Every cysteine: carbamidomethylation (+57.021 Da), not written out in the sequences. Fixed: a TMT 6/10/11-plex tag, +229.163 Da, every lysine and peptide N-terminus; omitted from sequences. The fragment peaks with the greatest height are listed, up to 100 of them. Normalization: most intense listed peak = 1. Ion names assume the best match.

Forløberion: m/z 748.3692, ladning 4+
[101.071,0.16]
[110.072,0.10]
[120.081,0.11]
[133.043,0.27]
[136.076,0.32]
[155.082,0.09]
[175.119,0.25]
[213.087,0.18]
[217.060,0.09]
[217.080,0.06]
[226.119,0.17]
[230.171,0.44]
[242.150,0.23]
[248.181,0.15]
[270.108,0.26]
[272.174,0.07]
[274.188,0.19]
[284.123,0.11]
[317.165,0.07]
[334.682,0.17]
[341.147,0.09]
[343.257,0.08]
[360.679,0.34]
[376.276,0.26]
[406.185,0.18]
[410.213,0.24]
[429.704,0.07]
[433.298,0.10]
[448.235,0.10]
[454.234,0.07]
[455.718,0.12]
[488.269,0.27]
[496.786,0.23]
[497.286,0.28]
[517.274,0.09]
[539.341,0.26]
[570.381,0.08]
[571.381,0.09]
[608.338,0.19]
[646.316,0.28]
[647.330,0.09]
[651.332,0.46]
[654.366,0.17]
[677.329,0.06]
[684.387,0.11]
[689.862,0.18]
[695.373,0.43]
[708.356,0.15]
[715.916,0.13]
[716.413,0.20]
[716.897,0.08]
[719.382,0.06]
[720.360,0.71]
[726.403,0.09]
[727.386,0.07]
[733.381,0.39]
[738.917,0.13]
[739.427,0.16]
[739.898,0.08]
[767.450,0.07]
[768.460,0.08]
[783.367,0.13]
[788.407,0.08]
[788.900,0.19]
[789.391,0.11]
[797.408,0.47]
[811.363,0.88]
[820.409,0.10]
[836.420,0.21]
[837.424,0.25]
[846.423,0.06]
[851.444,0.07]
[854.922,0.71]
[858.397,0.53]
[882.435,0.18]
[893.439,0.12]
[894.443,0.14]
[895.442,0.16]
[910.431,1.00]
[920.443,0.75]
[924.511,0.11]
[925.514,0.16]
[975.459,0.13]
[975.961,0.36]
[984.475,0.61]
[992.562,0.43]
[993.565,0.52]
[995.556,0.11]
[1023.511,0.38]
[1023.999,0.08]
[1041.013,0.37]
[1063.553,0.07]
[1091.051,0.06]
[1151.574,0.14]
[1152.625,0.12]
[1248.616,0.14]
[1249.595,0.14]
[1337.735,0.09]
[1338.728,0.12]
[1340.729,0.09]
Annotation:
- 101.07: Q immonium
- 133.04: C(cam) immonium
- 136.08: Y immonium
- 175.12: y1
- 213.09: int(PD)
- 230.17: tag ion
- 242.15: int(LQ)
- 274.19: y2
- 429.70: y7 2+
- 488.27: b3
- 517.27: y4
- 608.34: y8 2+
- 646.32: y5
- 651.33: b4
- 689.86: y9 2+
- 733.38: y10 2+
- 783.37: a5
- 788.41: y11-H2O 2+
- 788.90: y11-NH3 2+
- 797.41: y11 2+
- 811.36: b5
- 854.92: y12 2+
- 858.40: y7
- 882.44: a6
- 910.43: b6
- 920.44: y13 2+
- 975.46: y14-H2O 2+
- 975.96: y14-NH3 2+
- 984.48: y14 2+
- 1023.51: b7
- 1041.01: y15 2+
- 1151.57: b8
Top hit: NGSYCVLQMDQSYKPDENEVR
Confidence: 0.99
Error: +5.4 ppm
Share of listed intensity explained: 51%
Protein match: Bifunctional purine biosynthesis protein ATIC (Atic, O35567)
Location: 359-379

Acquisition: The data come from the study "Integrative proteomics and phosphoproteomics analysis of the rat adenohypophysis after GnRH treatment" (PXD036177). Taxonomy: Rattus norvegicus. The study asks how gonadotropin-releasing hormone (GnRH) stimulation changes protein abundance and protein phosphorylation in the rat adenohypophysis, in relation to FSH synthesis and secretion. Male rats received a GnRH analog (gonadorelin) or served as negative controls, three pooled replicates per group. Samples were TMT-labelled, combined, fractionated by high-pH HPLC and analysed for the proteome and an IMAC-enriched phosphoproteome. The sample was digested using trypsin. Spectra were recorded on Q Exactive HF using HCD fragmentation.